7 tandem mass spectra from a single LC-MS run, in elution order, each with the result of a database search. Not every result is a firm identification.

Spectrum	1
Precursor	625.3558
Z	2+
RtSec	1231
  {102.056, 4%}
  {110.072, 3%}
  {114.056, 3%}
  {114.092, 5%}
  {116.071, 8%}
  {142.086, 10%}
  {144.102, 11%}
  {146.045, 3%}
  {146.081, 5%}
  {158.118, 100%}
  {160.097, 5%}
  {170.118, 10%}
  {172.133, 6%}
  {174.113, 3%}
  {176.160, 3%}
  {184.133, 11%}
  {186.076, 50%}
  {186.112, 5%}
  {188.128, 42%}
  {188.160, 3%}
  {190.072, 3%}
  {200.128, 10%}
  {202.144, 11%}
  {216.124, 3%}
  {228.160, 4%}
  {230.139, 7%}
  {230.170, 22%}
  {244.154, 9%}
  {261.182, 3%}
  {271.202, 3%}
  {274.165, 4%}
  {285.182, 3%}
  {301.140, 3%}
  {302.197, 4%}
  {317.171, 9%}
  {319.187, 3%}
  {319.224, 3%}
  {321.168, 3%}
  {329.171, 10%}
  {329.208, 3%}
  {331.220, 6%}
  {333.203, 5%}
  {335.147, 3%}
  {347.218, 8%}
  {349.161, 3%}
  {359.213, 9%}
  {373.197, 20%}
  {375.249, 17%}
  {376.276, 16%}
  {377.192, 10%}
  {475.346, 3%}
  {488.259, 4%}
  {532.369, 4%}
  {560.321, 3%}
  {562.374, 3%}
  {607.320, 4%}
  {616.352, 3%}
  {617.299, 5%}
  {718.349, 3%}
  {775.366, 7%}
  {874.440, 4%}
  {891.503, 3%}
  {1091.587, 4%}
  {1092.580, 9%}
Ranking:
1) (+229.16)-EEETGVK(+229.16)	highly likely
Calculated mass: 1248.6967 Da; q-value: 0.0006; Neutral mass: 1248.697 Da
Explained peaks: 102.056 [imm. E], 230.170 [whole tag], 331.220 [a1], 359.213 [b1], 376.276 [y1], 475.346 [y2], 488.259 [b2], 532.369 [y3], 616.352 [precursor-H2O^2], 617.299 [b3], 718.349 [b4], 775.366 [b5], 874.440 [b6], 891.503 [y6]

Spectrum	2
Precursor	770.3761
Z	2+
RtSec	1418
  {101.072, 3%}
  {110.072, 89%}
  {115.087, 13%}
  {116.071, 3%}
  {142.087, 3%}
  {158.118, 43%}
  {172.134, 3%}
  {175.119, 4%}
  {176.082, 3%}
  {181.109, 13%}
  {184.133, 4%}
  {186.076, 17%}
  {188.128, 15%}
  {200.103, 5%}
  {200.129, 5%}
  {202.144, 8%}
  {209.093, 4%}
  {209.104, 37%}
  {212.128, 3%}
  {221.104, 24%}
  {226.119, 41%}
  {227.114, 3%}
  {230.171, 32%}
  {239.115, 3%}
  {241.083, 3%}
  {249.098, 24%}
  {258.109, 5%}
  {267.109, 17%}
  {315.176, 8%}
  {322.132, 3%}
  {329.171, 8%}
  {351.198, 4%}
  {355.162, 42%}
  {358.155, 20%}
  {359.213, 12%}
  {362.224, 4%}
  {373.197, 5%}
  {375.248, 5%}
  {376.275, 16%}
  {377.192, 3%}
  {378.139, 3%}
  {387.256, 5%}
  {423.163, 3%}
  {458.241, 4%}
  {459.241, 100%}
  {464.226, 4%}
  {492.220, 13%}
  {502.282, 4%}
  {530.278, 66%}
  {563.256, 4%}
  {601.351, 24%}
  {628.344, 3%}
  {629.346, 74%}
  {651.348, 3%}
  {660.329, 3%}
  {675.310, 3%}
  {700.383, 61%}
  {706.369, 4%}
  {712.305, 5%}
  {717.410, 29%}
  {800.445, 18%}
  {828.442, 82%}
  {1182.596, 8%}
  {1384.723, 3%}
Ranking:
1) (+229.16)-GGDAVAQPQEHAM	almost certain
Calculated mass: 1538.7350 Da; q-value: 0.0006; Neutral mass: 1538.738 Da
Explained peaks: 101.072 [imm. Q], 110.072 [imm. H], 181.109 [internal HA-CO], 200.103 [internal AQ], 209.104 [internal HA], 226.119 [internal QP], 230.171 [whole tag], 239.115 [internal EH-CO], 249.098 [internal EH-H2O], 258.109 [internal QE], 267.109 [internal EH], 355.162 [internal PQE], 358.155 [y3], 459.241 [b3], 492.220 [internal PQEH], 502.282 [a4], 530.278 [b4], 563.256 [internal PQEHA], 601.351 [a5], 629.346 [b5], 660.329 [b11^2], 700.383 [b6], 712.305 [y6], 800.445 [a7], 828.442 [b7], 1182.596 [b10]

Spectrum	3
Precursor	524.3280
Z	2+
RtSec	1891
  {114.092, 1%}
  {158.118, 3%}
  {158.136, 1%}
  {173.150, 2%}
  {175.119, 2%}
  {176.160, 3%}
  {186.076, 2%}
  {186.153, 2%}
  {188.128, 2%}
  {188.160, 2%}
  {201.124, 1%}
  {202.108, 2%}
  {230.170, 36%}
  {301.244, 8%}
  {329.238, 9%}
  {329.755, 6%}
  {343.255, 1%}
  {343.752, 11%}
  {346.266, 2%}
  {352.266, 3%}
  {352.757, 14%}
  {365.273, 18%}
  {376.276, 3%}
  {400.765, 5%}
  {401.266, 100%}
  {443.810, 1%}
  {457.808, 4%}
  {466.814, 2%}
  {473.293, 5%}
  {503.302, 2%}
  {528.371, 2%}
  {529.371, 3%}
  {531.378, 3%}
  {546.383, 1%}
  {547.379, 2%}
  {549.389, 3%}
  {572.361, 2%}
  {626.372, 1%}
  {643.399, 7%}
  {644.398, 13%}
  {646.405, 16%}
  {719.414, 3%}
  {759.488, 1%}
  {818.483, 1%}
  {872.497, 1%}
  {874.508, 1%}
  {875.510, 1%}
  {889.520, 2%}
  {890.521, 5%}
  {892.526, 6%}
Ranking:
1) (+229.16)-VFGLNLR	less likely
Neutral mass: 1046.641 Da
Explained peaks: 175.119 [y1], 230.170 [whole tag], 301.244 [a1], 329.238 [b1], 572.361 [y5], 646.405 [b4], 719.414 [y6]

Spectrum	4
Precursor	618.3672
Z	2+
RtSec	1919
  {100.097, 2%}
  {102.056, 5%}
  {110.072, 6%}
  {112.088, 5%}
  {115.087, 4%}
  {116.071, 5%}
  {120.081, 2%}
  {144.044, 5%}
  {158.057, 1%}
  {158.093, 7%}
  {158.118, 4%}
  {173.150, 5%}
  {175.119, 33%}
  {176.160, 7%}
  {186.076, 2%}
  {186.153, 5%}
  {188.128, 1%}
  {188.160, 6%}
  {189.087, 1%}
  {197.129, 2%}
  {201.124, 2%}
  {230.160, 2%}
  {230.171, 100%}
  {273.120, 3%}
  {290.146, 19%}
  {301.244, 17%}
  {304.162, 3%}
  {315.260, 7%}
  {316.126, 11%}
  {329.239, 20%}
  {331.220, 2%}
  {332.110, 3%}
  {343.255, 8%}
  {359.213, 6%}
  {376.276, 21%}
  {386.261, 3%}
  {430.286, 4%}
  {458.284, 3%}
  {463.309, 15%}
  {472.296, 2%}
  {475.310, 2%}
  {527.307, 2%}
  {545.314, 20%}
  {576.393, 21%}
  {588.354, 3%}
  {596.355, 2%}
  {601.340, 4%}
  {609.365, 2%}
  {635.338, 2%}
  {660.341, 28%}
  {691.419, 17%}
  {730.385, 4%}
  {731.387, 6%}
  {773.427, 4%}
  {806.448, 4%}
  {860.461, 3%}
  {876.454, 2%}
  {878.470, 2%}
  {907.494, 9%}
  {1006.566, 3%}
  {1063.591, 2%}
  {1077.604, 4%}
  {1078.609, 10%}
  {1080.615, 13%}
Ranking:
1) (+229.16)-VTDDISK(+229.16)	almost certain
Calculated mass: 1234.7175 Da; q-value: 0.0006; Source protein: Nebulin (Neb, A0A571BF58); Neutral mass: 1234.720 Da
Explained peaks: 230.171 [whole tag], 301.244 [a1], 329.239 [b1], 332.110 [internal TDD], 376.276 [y1], 430.286 [b2], 463.309 [y2], 527.307 [b3-H2O], 545.314 [b3], 576.393 [y3], 609.365 [precursor-H2O^2], 660.341 [b4], 691.419 [y4], 773.427 [b5], 806.448 [y5], 860.461 [b6], 907.494 [y6]

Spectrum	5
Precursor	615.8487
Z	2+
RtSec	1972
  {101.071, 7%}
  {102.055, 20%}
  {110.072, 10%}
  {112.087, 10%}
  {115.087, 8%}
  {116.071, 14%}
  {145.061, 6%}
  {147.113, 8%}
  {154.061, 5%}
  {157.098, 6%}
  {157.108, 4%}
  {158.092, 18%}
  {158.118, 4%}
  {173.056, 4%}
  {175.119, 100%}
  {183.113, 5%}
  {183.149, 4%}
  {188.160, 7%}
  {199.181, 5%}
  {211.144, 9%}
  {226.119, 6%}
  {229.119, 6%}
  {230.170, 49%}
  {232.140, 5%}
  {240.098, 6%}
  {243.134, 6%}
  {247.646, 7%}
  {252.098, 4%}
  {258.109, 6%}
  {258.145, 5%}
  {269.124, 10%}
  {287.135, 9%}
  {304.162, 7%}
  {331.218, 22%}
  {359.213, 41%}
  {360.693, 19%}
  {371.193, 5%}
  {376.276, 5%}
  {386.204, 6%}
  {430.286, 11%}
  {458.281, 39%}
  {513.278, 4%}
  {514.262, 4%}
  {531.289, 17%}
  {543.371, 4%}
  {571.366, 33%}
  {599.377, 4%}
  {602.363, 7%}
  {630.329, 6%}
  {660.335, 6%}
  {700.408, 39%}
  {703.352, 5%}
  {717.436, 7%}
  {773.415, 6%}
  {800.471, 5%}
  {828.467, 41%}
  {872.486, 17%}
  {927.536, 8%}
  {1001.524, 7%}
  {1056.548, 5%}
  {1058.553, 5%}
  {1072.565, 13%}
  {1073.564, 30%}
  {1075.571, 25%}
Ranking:
1) (+229.16)-EVLEQVER	almost certain
Calculated mass: 1229.6819 Da; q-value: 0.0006; Neutral mass: 1229.683 Da
Explained peaks: 101.071 [imm. Q], 102.055 [imm. E], 112.087 [imm. R-NH3], 157.108 [y1-H2O], 158.092 [y1-NH3], 175.119 [y1], 229.119 [internal VE], 230.170 [whole tag], 240.098 [internal EQ-H2O], 243.134 [internal LE], 258.109 [internal EQ], 287.135 [y2-NH3], 304.162 [y2], 331.218 [a1], 359.213 [b1], 371.193 [internal LEQ], 386.204 [y3-NH3], 430.286 [a2], 458.281 [b2], 513.278 [y4-H2O], 514.262 [y4-NH3], 531.289 [y4], 543.371 [a3], 571.366 [b3], 660.335 [y5], 700.408 [b4], 773.415 [y6], 800.471 [a5], 828.467 [b5], 872.486 [y7], 927.536 [b6]

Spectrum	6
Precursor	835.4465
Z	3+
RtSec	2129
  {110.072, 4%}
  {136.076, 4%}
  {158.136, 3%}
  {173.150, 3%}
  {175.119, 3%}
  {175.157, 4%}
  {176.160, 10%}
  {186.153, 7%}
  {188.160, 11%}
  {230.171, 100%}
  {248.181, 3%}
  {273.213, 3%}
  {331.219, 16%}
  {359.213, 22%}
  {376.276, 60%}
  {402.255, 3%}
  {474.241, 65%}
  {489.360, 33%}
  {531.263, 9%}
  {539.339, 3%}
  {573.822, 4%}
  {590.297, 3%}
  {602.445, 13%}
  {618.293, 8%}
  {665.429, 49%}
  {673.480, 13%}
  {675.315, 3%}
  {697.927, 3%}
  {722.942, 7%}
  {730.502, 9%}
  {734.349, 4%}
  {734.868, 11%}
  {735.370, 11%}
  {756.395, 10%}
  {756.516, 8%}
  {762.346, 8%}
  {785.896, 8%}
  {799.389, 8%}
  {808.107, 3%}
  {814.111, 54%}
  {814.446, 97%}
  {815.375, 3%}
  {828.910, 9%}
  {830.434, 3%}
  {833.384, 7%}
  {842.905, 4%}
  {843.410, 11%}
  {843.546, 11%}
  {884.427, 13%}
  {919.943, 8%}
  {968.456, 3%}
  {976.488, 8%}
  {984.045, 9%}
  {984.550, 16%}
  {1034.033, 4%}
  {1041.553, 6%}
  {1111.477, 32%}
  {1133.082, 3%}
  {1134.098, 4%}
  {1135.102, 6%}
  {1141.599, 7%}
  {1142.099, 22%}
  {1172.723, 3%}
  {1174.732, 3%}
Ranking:
1) (+229.16)-EDGSGSAYDK(+229.16)ESM(+15.99)AIIK(+229.16)	almost certain
Calculated mass: 2503.3085 Da; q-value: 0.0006; Source protein: Ras-related GTP-binding protein C (Rragc, Q99K70); Neutral mass: 2503.318 Da
Explained peaks: 136.076 [imm. Y], 230.171 [whole tag], 331.219 [a1], 359.213 [b1], 376.276 [y1], 474.241 [b2], 489.360 [y2], 531.263 [b3], 590.297 [a4], 602.445 [y3], 618.293 [b4], 673.480 [y4], 675.315 [b5], 734.349 [a6], 734.868 [b10^2], 735.370 [b10^2 isotope], 756.516 [y5-CH4SO], 762.346 [b6], 799.389 [b11^2], 814.111 [precursor-CH4SO^3], 814.446 [precursor-CH4SO^3 isotope], 815.375 [b7-H2O], 833.384 [b7], 842.905 [b12^2], 843.546 [y6-CH4SO], 1111.477 [b9]

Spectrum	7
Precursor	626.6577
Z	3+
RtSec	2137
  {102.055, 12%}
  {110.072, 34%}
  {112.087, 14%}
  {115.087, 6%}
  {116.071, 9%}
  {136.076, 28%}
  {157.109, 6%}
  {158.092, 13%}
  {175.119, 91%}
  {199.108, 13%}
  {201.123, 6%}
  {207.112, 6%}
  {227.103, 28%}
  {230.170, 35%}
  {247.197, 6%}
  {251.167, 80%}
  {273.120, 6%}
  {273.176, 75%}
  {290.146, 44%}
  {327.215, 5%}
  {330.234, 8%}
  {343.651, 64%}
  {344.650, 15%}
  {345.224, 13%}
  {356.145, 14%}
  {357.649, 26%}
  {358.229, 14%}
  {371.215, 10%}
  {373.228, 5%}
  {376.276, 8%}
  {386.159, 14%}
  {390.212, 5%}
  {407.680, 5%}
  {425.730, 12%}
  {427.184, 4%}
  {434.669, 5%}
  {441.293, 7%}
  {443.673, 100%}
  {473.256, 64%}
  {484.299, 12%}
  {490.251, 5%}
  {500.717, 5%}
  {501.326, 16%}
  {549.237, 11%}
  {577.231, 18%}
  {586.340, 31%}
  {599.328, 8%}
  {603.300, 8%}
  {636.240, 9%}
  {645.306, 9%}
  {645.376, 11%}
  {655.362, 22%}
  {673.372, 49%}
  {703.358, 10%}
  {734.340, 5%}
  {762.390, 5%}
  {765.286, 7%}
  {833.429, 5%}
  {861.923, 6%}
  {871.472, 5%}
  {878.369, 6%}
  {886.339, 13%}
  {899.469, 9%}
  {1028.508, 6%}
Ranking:
1) (+229.16)-QDLSPEEAYDLGRR	almost certain
Calculated mass: 1876.9482 Da; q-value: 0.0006; Source protein: Proteasome subunit beta type-8 (Psmb8, P28063); Neutral mass: 1876.951 Da
Explained peaks: 102.055 [imm. E], 112.087 [imm. R-NH3], 136.076 [imm. Y], 157.109 [y1-H2O], 158.092 [y1-NH3], 175.119 [y1], 199.108 [internal PE-CO], 201.123 [internal LS], 227.103 [internal PE], 230.170 [whole tag], 251.167 [y4^2], 327.215 [internal LGR], 330.234 [a1], 356.145 [internal PEE], 358.229 [b1], 371.215 [y3-NH3], 390.212 [y6^2], 425.730 [y7^2], 427.184 [internal PEEA], 473.256 [b2], 484.299 [y4-NH3], 490.251 [y8^2], 501.326 [y4], 586.340 [b3], 599.328 [y5-NH3], 603.300 [y10^2], 645.376 [a4], 655.362 [b4-H2O], 673.372 [b4], 703.358 [y12^2], 762.390 [y6-NH3], 833.429 [y7-NH3], 871.472 [a6], 899.469 [b6], 1028.508 [b7]

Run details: Sample species: Mus musculus. The sample: strain: C57BL/6 background; material: tibialis anterior muscle; health: mixed: healthy and Duchenne muscular dystrophy models; time: 80 weeks of age; multiplexed genotypes: wild type, mdx, mdx52 (3 mice each); fraction: IEF fraction 32. Protease: trypsin. Acquired on Q Exactive with HCD.